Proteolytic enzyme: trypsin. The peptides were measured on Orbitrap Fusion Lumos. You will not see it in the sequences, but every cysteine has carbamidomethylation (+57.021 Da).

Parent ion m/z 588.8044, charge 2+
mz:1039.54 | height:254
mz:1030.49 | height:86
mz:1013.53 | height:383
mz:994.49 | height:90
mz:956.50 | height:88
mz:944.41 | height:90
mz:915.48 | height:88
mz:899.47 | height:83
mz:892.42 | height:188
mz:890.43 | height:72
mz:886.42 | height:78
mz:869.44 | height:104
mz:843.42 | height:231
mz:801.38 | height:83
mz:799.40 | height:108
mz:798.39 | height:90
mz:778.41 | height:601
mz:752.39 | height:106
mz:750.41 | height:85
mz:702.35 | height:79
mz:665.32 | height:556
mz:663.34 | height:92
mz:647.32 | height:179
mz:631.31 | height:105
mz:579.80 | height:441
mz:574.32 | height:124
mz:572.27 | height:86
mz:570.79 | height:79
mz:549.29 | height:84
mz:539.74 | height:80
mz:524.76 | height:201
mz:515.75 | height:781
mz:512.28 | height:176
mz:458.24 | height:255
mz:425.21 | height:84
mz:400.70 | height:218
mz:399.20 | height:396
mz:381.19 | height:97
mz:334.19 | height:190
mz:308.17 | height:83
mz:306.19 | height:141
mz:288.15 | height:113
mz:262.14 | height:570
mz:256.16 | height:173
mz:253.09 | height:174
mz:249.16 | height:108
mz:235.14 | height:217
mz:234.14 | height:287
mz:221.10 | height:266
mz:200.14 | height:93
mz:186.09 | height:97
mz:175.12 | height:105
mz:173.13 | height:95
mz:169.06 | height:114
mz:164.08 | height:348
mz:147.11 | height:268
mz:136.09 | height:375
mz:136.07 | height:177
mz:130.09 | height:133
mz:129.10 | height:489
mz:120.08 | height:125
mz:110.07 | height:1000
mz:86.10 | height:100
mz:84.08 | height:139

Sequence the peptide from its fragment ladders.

Precursor m/z 588.8044 at 2+ works out to 1175.594 Da neutral mass.

The y series is read from the C-terminus and starts from water plus a proton (19.018):
y1 147.11: +128.09 = K
y2 262.14: +115.03 = D
y3 399.20: +137.06 = H
y4 512.28: +113.08 = L/I
y(n) 843.42: +331.14 = an unassigned stretch
y(n) 956.50: +113.08 = L/I
y(n) 1013.53: +57.03 = G
From the final y ion to the whole peptide (MH+): 163.07 = maybe Y

b fragments, read from the N-terminus, starting with one proton (1.007):
b1 164.08: +163.07 = maybe Y
b2 221.10: +57.02 = G
b3 334.19: +113.09 = L/I
b(n) 665.32: +331.13 = an unassigned stretch
b(n) 778.41: +113.09 = L/I
b(n) 1030.49: +252.08 = tentatively D + H, order unknown
Remainder from the last b ion to MH+ minus water: 128.10 = K

The steps fix <gap 163.07>GL<gap 331.13>LHDK, where a mass stands for residues that they leave open. Mass does not tell L from I, so L stands for either.

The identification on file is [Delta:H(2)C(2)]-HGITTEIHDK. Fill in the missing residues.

The gap of 163.07 is [Delta:H(2)C(2)]-H, calculated 163.075.
The gap of 331.13 is TTE, calculated 331.138.
Whole peptide: calculated 1175.593 Da, measured 1175.594.

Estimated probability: 90%
Identified fragments: Imm-H (110.07), b9++ (515.75), b7 (778.41), y2 (262.14), b6 (665.32), y1-H2O (129.10), precursor-H2O++ (579.80), y3 (399.20), y9 (1013.53), a1 (136.09), b1 (164.08), y1 (147.11), b2 (221.10), b8++ (458.24), y7 (843.42), b3 (334.19), b6-H2O (647.32), y4 (512.28), internal HD (253.09), a3 (306.19), Imm-K-NH3 (84.08), y1-NH3 (130.09), Imm-L/I (86.10), y3-H2O (381.19), y8 (956.50), b9 (1030.49), a7 (750.41)